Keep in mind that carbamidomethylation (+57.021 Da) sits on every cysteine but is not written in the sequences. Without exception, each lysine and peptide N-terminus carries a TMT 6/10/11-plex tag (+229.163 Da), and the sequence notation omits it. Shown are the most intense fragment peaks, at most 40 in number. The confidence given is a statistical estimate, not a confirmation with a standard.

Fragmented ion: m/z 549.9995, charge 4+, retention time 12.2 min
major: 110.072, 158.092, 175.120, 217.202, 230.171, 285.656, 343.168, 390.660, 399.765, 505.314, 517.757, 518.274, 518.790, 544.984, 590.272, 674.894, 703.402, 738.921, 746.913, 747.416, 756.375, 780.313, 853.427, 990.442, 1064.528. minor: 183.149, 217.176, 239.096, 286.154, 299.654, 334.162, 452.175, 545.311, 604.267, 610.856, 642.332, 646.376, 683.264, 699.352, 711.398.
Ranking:
1. ACHSAPCGHPLPSTCCR (almost certain)
Formula: C85[13C]4H142N29[15N]O27S4; Theoretical neutral mass: 2195.9648 Da; Matched intensity: 38%; Cleavages seen: 8 of 16; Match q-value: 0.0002; Observed mass: 2195.969 Da; Residues the ladder does not order: A1-H3, C7-H9, P10-L11, S13-C16
Peaks accounted for:
- immonium H, 110.072
- y1-NH3+, 158.092
- y1+, 175.120
- cleaved tag, 230.171
- b3++, 299.654
- b4-H2O++, 334.162
- b4++, 343.168
- y6++, 390.660
- internal PCGH, 452.175
- b9++, 604.267
- y5+, 683.264
- b5+, 756.375
- y6+, 780.313
- b6+, 853.427
- y8+, 990.442

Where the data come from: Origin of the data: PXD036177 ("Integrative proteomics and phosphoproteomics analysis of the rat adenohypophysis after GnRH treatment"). In terms of species, the sample is from Rattus norvegicus. Sample conditions: material: adenohypophysis; multiplexed conditions: negative control and GnRH (gonadorelin) treated. Proteins were digested with trypsin. Tandem mass spectra were obtained on Q Exactive HF by means of HCD fragmentation.